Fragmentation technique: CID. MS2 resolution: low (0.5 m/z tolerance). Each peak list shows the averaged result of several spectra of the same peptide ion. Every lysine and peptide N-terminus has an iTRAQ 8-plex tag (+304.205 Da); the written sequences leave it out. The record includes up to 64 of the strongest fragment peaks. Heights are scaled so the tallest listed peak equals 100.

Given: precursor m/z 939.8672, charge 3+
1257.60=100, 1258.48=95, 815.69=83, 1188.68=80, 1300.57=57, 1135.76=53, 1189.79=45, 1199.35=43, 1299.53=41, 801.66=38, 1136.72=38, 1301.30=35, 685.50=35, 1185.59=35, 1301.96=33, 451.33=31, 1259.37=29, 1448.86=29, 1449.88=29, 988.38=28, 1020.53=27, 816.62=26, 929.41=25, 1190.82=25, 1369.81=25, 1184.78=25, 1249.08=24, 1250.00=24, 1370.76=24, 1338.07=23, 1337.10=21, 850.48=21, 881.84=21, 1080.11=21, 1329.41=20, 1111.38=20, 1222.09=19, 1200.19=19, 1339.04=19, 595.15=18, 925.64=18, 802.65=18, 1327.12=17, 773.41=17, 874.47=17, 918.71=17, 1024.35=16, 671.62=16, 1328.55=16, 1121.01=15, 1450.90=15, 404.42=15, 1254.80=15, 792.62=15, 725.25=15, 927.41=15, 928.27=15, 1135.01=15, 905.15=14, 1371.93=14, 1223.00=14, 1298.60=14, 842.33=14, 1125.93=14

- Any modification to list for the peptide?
  Negative.

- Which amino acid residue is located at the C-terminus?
  Lysine, written K.

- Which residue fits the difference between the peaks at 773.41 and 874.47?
  The peaks are 101.06 apart, matching threonine (T) with residue mass 101.05.

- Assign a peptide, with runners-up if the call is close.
  VQQITNFPHPYPQLASLQK
Chance of being right: 0.99

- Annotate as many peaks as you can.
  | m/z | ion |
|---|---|
| 404.42 | b1 |
| 451.33 | y1 |
| 595.15 | y8 2+ |
| 685.50 | b9 2+ |
| 725.25 | y10 2+ or b10-H2O 2+ |
| 773.41 | b4 |
| 815.69 | b11 2+ |
| 842.33 | y12 2+ |
| 850.48 | y5 |
| 874.47 | b5 |
| 1020.53 | b15 2+ |
| 1135.76 | b7 |
| 1136.72 | b7 M+1 |
| 1188.68 | y8 |
| 1189.79 | y8 M+1 |
| 1369.81 | b9 |
| 1370.76 | b9 M+1 |
| 1448.86 | y10 |
| 1449.88 | y10 M+1 |

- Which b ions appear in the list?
  b1, b4, b5, b7, b9, b11 and b15.

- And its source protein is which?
  Probable glutamyl endopeptidase, chloroplastic (GEP, Q8VZF3), residues 634 to 652.

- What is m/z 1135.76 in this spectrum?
  m/z 1135.76: b7, the first 7 residues (VQQITNF), charge 1+.